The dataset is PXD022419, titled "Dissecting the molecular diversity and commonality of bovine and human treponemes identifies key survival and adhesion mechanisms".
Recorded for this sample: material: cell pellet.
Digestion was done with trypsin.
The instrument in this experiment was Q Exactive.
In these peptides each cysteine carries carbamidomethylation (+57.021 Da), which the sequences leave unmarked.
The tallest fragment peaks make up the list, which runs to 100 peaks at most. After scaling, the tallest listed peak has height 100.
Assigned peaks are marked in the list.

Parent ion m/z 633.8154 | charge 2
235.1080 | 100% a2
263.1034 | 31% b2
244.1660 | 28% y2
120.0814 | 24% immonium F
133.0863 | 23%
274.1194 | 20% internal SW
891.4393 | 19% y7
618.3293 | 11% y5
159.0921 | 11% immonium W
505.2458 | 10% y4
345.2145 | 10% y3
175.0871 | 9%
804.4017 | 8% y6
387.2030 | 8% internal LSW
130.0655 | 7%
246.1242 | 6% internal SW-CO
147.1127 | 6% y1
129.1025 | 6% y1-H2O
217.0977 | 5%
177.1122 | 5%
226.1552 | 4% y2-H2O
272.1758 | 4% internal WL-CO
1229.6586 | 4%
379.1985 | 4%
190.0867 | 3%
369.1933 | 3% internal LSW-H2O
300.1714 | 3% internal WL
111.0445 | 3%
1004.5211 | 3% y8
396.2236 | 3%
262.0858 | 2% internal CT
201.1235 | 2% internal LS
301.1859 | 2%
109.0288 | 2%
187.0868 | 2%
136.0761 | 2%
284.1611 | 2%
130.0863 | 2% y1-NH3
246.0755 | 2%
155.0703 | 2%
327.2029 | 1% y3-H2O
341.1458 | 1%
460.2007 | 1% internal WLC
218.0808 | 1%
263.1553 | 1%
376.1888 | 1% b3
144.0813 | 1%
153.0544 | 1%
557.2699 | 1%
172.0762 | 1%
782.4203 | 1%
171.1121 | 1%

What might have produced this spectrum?
1) DFLSWLCTPK 99%

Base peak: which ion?
The m/z 235.1080 peak is a2, meaning the first 2 residues (DF), charge 1+, minus CO.